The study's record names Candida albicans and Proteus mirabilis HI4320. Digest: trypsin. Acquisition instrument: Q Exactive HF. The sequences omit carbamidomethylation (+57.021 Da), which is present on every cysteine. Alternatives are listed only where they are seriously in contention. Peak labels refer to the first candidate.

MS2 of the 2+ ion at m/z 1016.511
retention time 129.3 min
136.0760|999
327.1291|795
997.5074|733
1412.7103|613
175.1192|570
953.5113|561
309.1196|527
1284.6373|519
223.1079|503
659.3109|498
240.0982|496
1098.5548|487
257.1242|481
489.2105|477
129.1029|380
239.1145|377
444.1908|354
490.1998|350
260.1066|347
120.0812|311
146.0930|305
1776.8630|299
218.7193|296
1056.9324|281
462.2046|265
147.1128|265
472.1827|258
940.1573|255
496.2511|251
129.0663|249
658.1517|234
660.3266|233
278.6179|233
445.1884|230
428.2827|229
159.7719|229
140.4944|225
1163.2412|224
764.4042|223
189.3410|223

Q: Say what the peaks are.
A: 175.1192 y1, 496.2511 y4, 659.3109 y5, 997.5074 y8, 1098.5548 y9, 1412.7103 y12, 257.1242 b2, 239.1145 b2-H2O, 240.0982 b2-NH3, 327.1291 b3-NH3, 489.2105 b4-H2O, 120.0812 Imm-F, 136.0760 Imm-Y

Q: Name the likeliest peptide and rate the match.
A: QQSYIQSVTPQIYFSSR
Confidence in the match: near certain

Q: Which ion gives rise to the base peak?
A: The signal at m/z 136.0760 corresponds to Imm-Y, namely the immonium ion of tyrosine.